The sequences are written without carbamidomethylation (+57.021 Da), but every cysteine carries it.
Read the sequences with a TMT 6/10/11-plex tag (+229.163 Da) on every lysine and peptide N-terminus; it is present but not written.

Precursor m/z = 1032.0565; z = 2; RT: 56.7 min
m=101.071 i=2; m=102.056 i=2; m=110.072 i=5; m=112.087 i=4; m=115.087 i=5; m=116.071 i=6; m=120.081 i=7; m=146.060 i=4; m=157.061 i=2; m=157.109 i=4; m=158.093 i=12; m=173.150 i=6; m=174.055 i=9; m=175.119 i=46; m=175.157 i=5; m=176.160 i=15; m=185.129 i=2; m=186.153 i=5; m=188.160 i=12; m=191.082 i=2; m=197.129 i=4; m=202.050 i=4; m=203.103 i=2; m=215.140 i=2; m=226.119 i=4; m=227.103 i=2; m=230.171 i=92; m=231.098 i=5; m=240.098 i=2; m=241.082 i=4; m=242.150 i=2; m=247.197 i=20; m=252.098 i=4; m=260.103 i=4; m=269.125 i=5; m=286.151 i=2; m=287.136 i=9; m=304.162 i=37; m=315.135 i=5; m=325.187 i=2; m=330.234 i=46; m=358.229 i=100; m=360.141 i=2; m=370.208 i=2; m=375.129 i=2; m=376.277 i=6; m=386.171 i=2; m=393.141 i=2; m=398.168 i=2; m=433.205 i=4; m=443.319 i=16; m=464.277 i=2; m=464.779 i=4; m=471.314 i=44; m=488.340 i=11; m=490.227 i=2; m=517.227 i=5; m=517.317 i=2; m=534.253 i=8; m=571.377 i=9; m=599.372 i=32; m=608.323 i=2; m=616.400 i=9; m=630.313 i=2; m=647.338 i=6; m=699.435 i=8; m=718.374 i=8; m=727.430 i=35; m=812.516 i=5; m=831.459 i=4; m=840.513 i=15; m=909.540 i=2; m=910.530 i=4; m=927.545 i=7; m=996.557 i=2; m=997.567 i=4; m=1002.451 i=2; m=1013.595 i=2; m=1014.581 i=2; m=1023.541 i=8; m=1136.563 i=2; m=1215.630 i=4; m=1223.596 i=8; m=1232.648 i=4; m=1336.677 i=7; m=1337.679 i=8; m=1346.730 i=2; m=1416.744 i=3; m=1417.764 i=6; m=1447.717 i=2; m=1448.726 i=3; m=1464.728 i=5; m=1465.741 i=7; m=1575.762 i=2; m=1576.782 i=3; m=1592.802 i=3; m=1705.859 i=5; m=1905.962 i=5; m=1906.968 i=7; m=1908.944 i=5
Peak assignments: 175.119 [y1]; 304.162 [y2]; 433.205 [y3]; 534.253 [y4]; 647.338 [y5]; 718.374 [y6]; 831.459 [y7]; 1136.563 [y9]; 1223.596 [y10]; 1336.677 [y11]; 1464.728 [y12]; 1592.802 [y13]; 358.229 [b1]; 471.314 [b2]; 599.372 [b3]; 727.430 [b4]; 840.513 [b5]; 927.545 [b6]; 1014.581 [b7]; 1232.648 [b8]; 157.109 [y1-H2O]; 158.093 [y1-NH3]; 286.151 [y2-H2O]; 287.136 [y2-NH3]; 517.227 [y4-NH3]; 630.313 [y5-NH3]; 1447.717 [y12-NH3]; 1575.762 [y13-NH3]; 909.540 [b6-H2O]; 1215.630 [b8-NH3]; 330.234 [a1]; 443.319 [a2]; 571.377 [a3]; 699.435 [a4]; 812.516 [a5]; 1023.541 [parent-NH3^2]; 185.129 [int LA]; 197.129 [int LT-H2O]; 203.103 [int TE-CO]; 215.140 [int LT]; 231.098 [int TE]; 242.150 [int LQ]; 360.141 [int TEE]; 370.208 [int LQQ]; 375.129 [int SSW[Dioxidation]-H2O]; 393.141 [int SSW[Dioxidation]]; 490.227 [int SW[Dioxidation]LA]; 101.071 [Imm-Q]; 102.056 [Imm-E]; 112.087 [Imm-R-NH3]; 230.171 [tag ion]; 1337.679 [y11+i]; 1448.726 [y12-NH3+i]; 1465.741 [y12+i]
Proposed sequence: QLQQLSSW[Dioxidation]LALTEER
Certainty: probable
Other contenders: n/a
Modifications: dioxidation on W8; Calculated mass: 2062.0898 Da; Precursor mass error: +4.2 ppm; Share of listed intensity explained: 74%; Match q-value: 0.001; Protein match: Utrophin (Utrn, E9Q6R7); Organism: Mus musculus; Order not shown by the fragments: none

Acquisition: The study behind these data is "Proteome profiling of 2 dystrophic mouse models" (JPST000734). Species of origin: Mus musculus. The sample: strain: C57BL/6 background; material: tibialis anterior muscle; health: mixed: healthy and Duchenne muscular dystrophy models; time: 80 weeks of age; multiplexed genotypes: wild type, mdx, mdx52 (3 mice each); fraction: IEF fraction 59. Protein cleavage by trypsin. Acquisition: HCD on Q Exactive.